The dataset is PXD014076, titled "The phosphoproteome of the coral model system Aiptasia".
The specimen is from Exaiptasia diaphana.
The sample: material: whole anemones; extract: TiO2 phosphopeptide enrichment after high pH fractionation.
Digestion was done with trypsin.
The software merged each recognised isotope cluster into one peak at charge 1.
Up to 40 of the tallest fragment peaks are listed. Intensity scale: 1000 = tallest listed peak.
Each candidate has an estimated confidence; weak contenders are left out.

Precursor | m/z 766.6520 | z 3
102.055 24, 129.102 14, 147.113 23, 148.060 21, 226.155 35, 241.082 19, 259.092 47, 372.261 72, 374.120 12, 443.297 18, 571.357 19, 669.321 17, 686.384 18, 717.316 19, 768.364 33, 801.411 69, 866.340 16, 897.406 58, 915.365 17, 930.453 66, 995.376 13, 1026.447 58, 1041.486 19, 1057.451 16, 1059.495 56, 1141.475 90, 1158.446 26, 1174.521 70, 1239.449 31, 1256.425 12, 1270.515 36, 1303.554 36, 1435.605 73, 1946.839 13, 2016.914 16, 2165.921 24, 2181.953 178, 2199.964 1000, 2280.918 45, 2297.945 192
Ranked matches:
1. NS(ph)AEREVEEDEEDDQAPKK (0.99)
Modifications: phosphorylation on S2
Chemical formula: C88H141N26O44P
Mass error: +0.4 ppm
Taxon: Exaiptasia diaphana
Observed mass: 2296.934 Da
Order not fixed by the main ion series: N1-S2, A3-V7, P17-K18
Labelled peaks: 102.055: imm E, 129.102: y1-H2O, 147.113: y1, 372.261: y3, 374.120: int EED, 443.297: y4, 571.357: y5, 686.384: y6, 768.364: b7-H3PO4, 801.411: y7, 866.340: b7, 897.406: b8-H3PO4, 930.453: y8, 995.376: b8, 1026.447: b9-H3PO4, 1041.486: y9-H2O, 1059.495: y9, 1141.475: b10-H3PO4, 1174.521: y10, 1239.449: b10, 1270.515: b11-H3PO4, 1303.554: y11, 2016.914: y17, 2297.945: precursor